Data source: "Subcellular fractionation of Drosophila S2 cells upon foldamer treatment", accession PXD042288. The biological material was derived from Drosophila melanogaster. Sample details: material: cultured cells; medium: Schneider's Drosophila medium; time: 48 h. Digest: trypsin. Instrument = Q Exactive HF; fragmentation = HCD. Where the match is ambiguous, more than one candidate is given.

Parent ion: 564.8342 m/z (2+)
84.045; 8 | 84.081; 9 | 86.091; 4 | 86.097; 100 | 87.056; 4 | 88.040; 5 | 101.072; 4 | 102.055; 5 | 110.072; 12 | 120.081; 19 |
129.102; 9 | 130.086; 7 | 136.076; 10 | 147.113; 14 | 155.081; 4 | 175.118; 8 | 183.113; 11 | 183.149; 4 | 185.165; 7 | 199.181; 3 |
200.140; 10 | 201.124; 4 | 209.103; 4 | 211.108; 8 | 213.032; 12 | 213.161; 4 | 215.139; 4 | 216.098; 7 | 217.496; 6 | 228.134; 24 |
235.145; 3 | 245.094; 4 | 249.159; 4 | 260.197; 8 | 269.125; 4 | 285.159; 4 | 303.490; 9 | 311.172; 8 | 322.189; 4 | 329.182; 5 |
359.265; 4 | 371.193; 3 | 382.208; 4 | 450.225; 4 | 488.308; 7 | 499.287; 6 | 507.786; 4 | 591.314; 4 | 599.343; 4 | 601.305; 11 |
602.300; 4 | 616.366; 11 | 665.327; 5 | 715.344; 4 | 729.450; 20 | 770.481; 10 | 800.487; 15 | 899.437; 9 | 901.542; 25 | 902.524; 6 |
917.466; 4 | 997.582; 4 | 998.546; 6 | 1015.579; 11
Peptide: INTALQEVLK
Posterior probability: 0.99
Precursor error: -1.0 ppm
Cleavages seen: 9 of 9
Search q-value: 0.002
Order not shown by the fragments: none
Peak assignments: L/I immonium (86.097), y8+ (901.542), b2+ (228.134), y6+ (729.450), y7+ (800.487), y1+ (147.113), y5+ (616.366), y9+ (1015.579), a2+ (200.140), K-NH3 immonium (84.081), y1-H2O+ (129.102), E-H2O immonium (84.045), y2+ (260.197), b2-NH3+ (211.108), b3-H2O+ (311.172), VL-CO internal (185.165), NT internal (216.098), y4+ (488.308), y1-NH3+ (130.086), y9-NH3+ (998.546), y9-H2O++ (499.287), E immonium (102.055), b3+ (329.182), N immonium (87.056), b4-H2O+ (382.208), Q immonium (101.072), y5-NH3+ (599.343), y3+ (359.265), VL internal (213.161), LQE internal (371.193)